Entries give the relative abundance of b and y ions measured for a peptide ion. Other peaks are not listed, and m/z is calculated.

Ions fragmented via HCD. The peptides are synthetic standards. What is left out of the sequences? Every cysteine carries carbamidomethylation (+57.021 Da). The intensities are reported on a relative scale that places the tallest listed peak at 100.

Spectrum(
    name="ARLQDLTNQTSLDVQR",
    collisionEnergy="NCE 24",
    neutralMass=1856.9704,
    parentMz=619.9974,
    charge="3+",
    productMz=np.array([175.119,228.146,292.661,303.178,315.682,341.230,349.203,359.198,399.727,402.246,409.722,456.749,469.288,473.751,517.273,520.778,530.773,571.302,581.297,584.315,614.818,630.357,671.360,697.399,717.389,728.873,778.407,798.447,815.923,818.437,912.490,946.495,1040.548,1060.538,1141.596,1161.586,1228.628]),
    I=np.array([8,2,2,9,2,1,5,4,14,16,7,14,9,6,49,42,8,42,4,22,4,40,2,35,100,2,1,38,1,72,22,12,9,7,2,1,1]),
    assignment=["y1","b2","b5 2+","y2","y5 2+","b3","b6 2+","y6 2+","b7 2+","y3","y7 2+","b8 2+","b4","y8 2+","y4","b9 2+","y9 2+","b10 2+","y10 2+","b5","b11 2+","y5","b12 2+","b6","y6","b13 2+","b14 2+","b7","y14 2+","y7","b8","y8","b9","y9","b10","y10","b11"]
)

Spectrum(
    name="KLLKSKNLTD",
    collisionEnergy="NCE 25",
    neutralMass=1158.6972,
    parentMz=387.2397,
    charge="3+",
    productMz=np.array([134.045,235.092,242.186,339.177,355.270,403.224,406.771,459.766,463.313,483.365,513.837,516.308,590.314,677.346,805.441]),
    I=np.array([100,26,10,1,8,7,7,17,24,3,55,49,3,14,6]),
    assignment=["y1","y2","b2","y6 2+","b3","y7 2+","b7 2+","y8 2+","b8 2+","b4","b9 2+","y9 2+","y5","y6","y7"]
)

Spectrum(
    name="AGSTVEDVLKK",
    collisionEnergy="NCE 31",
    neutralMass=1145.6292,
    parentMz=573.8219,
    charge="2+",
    productMz=np.array([129.066,147.113,216.098,275.208,317.146,388.292,415.753,416.214,466.277,487.360,509.793,538.303,545.257,602.387,660.284,731.430,830.498,872.436,931.546,1018.578,1075.599]),
    I=np.array([18,72,36,30,16,18,11,5,36,17,60,59,4,26,5,100,80,7,25,16,6]),
    assignment=["b2","y1","b3","y2","b4","y3","y7 2+","b5","y8 2+","y4","y9 2+","y10 2+","b6","y5","b7","y6","y7","b9","y8","y9","y10"]
)

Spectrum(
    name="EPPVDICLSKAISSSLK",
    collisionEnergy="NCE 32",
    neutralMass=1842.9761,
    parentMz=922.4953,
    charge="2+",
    productMz=np.array([147.113,227.103,260.197,324.155,347.229,434.261,538.251,597.332,634.377,651.335,653.874,705.414,711.387,760.921,809.448,833.509,857.974,920.541,924.450,1033.625,1193.656,1306.740,1421.767,1617.888]),
    I=np.array([28,21,21,7,8,19,5,13,12,19,52,31,20,5,59,25,100,63,7,33,85,45,27,31]),
    assignment=["y1","b2","y2","b3","y3","y4","b5","y11 2+","y6","b6","y12 2+","y7","y13 2+","y14 2+","y15 2+","y8","y16 2+","y9","b8","y10","y11","y12","y13","y15"]
)

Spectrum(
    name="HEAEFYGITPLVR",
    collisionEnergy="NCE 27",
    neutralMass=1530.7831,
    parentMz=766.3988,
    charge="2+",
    productMz=np.array([175.119,267.109,274.187,338.146,467.188,484.324,585.372,614.257,698.456,755.477,777.320,834.342,918.541,947.426,1048.473,1065.609,1194.652,1265.689,1357.679,1394.731]),
    I=np.array([12,100,2,17,30,19,20,25,7,52,21,5,40,9,9,33,24,86,3,27]),
    assignment=["y1","b2","y2","b3","b4","y4","y5","b5","y6","y7","b6","b7","y8","b8","b9","y9","y10","y11","b12","y12"]
)

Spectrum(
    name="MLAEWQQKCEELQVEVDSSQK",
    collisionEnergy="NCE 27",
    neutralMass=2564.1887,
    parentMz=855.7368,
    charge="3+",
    productMz=np.array([147.113,245.132,275.171,316.169,362.203,445.212,446.225,449.235,564.262,588.270,631.291,652.792,663.331,717.313,759.349,773.855,792.373,837.884,839.901,887.408,891.442,903.931,967.960,1015.503,1019.500,1061.000,1125.521,1132.584,1161.039,1175.534,1217.581,1261.627,1304.576,1390.670,1433.619,1546.703,1550.700,1678.795]),
    I=np.array([5,48,7,23,12,22,5,30,34,5,12,15,40,38,13,15,95,9,13,18,100,11,5,6,44,25,15,25,49,4,5,13,8,6,16,8,6,4]),
    assignment=["y1","b2","y2","b3","y3","b4","y8 2+","y4","y5","b9 2+","b5","b10 2+","y6","b11 2+","b6","b12 2+","y7","b13 2+","y14 2+","b7","y8","y15 2+","y16 2+","b8","y9","y17 2+","y18 2+","y10","y19 2+","b9","y20 2+","y11","b10","y12","b11","b12","y13","y14"]
)

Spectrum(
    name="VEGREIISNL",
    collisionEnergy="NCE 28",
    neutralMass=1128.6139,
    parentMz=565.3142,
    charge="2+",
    productMz=np.array([132.102,229.118,246.145,333.177,342.687,399.229,442.241,442.745,446.261,499.767,571.283,684.367,797.452,884.484,901.510,998.527,1030.553]),
    I=np.array([12,35,30,23,7,11,3,6,5,7,7,56,100,60,29,39,10]),
    assignment=["y1","b2","y2","y3","b6 2+","b7 2+","b4","b8 2+","y4","b9 2+","b5","b6","b7","b8","y8","b9","y9"]
)

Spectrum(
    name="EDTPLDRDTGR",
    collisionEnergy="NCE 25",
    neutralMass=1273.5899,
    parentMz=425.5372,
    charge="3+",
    productMz=np.array([245.077,302.662,333.188,360.175,414.198,416.717,448.215,465.244,515.767,573.281]),
    I=np.array([3,5,4,17,4,26,1,100,20,6]),
    assignment=["b2","y5 2+","y3","y6 2+","b7 2+","y7 2+","y4","y8 2+","y9 2+","y10 2+"]
)

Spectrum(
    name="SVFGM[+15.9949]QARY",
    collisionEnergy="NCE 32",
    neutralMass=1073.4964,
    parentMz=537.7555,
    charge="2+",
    productMz=np.array([182.081,187.108,334.176,338.182,342.660,371.171,391.198,409.219,444.705,537.278]),
    I=np.array([8,100,2,29,11,3,4,42,11,66]),
    assignment=["y1","b2","b3","y2","y5 2+","y6 2+","b4","y3","y7 2+","y4"]
)

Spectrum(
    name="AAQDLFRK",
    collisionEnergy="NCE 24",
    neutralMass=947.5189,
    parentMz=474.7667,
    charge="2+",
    productMz=np.array([143.081,147.113,271.140,303.214,386.167,403.730,439.248,450.282,563.366,678.393,802.421,806.452]),
    I=np.array([32,5,11,5,16,100,74,26,32,63,11,37]),
    assignment=["b2","y1","b3","y2","b4","y6 2+","y7 2+","y3","y4","y5","b7","y6"]
)

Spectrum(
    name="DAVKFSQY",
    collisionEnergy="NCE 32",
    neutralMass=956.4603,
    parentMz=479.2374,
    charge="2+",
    productMz=np.array([182.081,187.071,286.140,310.140,397.172,414.235,544.240,561.303,648.335,672.335,771.404,776.394,842.441]),
    I=np.array([100,70,15,6,4,5,2,22,20,31,20,7,1]),
    assignment=["y1","b2","b3","y2","y3","b4","y4","b5","b6","y5","y6","b7","y7"]
)

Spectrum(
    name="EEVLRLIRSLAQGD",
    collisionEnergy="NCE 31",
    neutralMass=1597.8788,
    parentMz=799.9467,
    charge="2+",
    productMz=np.array([259.092,358.161,471.245,564.828,621.370,670.904,735.425,746.379,853.514]),
    I=np.array([37,37,19,7,6,100,44,32,13]),
    assignment=["b2","b3","b4","y10 2+","y11 2+","y12 2+","y13 2+","y7","b7"]
)

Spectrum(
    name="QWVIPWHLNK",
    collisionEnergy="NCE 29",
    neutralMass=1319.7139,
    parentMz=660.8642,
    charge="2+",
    productMz=np.array([147.113,261.156,315.145,374.240,397.719,414.214,454.261,511.299,527.298,587.811,697.378,794.431,907.515,1006.583,1192.663]),
    I=np.array([5,8,16,6,9,15,4,11,2,4,4,100,21,24,2]),
    assignment=["y1","y2","b2","y3","y6 2+","b3","y7 2+","y4","b4","b9 2+","y5","y6","y7","y8","y9"]
)

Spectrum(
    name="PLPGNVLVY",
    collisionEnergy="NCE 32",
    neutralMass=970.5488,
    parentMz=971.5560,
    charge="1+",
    productMz=np.array([211.144,365.218,479.261,578.330,691.414,761.419,790.482]),
    I=np.array([37,16,27,89,55,100,42]),
    assignment=["b2","b4","b5","b6","b7","y7","b8"]
)